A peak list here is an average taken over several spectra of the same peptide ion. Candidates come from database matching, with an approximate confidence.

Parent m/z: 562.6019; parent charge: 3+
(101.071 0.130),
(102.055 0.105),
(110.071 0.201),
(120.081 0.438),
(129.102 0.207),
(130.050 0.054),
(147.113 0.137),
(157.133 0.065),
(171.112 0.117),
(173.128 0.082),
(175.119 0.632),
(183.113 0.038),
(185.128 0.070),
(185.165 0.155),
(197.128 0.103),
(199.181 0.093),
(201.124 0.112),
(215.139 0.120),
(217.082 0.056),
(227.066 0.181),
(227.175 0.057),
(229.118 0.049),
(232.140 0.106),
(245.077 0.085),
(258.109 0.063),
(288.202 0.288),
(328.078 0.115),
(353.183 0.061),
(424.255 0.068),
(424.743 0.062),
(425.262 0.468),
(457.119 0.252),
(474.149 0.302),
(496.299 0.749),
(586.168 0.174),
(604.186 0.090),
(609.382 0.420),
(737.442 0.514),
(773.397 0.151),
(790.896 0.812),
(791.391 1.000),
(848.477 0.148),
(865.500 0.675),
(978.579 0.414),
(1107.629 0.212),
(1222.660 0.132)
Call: M(ox)SDNDELQQIAHLR [99%]
Mods: oxidation on M1 | Chemical formula: C68H112N22O26S | Calculated monoisotopic mass: 1684.7839 Da | Bonds covered: 10 of 13 | Order not shown by the fragments: M1-N4
Labelled peaks: 175.119 -> y1+ | 288.202 -> y2+ | 425.262 -> y3+ | 496.299 -> y4+ | 609.382 -> y5+ | 737.442 -> y6+ | 865.500 -> y7+ | 978.579 -> y8+ | 1107.629 -> y9+ | 1222.660 -> y10+ | 848.477 -> y7-NH3+ | 424.743 -> y7-NH3++ | 157.133 -> int IA-CO | 185.128 -> int IA | 217.082 -> int DE-CO | 227.066 -> int DE-H2O | 245.077 -> int DE | 474.149 -> int DNDE | 101.071 -> immonium Q | 102.055 -> immonium E | 110.071 -> immonium H

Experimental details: organism=Escherichia coli. Ions fragmented via HCD.